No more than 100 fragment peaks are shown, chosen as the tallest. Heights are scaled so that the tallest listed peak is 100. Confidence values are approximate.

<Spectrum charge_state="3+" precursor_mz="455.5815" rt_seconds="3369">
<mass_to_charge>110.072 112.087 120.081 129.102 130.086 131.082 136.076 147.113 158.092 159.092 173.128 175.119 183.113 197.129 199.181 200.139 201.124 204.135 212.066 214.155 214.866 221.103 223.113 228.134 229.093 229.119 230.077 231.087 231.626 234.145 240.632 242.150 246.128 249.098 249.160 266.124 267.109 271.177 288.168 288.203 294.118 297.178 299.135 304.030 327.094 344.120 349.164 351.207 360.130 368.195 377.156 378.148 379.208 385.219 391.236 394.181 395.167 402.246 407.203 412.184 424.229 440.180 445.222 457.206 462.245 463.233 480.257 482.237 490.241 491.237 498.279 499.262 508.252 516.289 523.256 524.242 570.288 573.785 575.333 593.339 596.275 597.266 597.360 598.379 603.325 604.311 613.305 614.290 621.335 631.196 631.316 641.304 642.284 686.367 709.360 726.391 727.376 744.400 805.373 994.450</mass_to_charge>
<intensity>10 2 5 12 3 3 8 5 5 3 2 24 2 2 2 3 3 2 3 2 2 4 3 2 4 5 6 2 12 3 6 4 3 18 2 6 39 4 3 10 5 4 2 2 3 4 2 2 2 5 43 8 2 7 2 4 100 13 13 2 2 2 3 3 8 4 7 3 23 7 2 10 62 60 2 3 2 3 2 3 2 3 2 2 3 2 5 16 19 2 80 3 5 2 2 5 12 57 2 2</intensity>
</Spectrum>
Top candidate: EHQIILDNNLR (99%)
Elemental formula: C58H97N19O19
Theoretical neutral mass: 1363.7208 Da
Precursor mass error: +1.4 ppm
Share of listed intensity explained: 77%
Backbone bonds with an ion: 9 of 10
Protein: Uncharacterized protein (HCBAA847_2126, A0AAI8QHS9)
Position in protein: 177-187
Protein's organism: Helicobacter cinaedi
Peak labels: 175.119 is y1 +R | 288.203 is y2 +L | 402.246 is y3 +N | 516.289 is y4 +N | 631.316 is y5 +D | 744.400 is y6 +L | 267.109 is b2 +EH | 395.167 is b3 +Q | 508.252 is b4 +I | 621.335 is b5 +I | 158.092 is y1-NH3 | 271.177 is y2-NH3 | 385.219 is y3-NH3 | 498.279 is y4-H2O | 499.262 is y4-NH3 | 613.305 is y5-H2O | 614.290 is y5-NH3 | 726.391 is y6-H2O | 727.376 is y6-NH3 | 249.098 is b2-H2O | 377.156 is b3-H2O | 490.241 is b4-H2O | 603.325 is b5-H2O | 604.311 is b5-NH3 | 480.257 is a4 | 593.339 is a5 | 200.139 is int NL-CO | 201.124 is int LD-CO | 214.155 is int QI-CO | 228.134 is int NL | 229.093 is int NN | 229.119 is int LD | 230.077 is int DN | 242.150 is int QI | 266.124 is int HQ | 344.120 is int DNN | 379.208 is int HQI | 457.206 is int LDNN | 110.072 is immonium H | 112.087 is immonium R-NH3

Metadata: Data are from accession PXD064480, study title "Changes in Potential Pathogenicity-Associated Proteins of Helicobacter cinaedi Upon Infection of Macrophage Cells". The sample was sourced from Helicobacter cinaedi CCUG 18818 = ATCC BAA-847. Recorded for this sample: strain: ATCC BAA-847. Digest: trypsin. These spectra were measured on Q Exactive HF.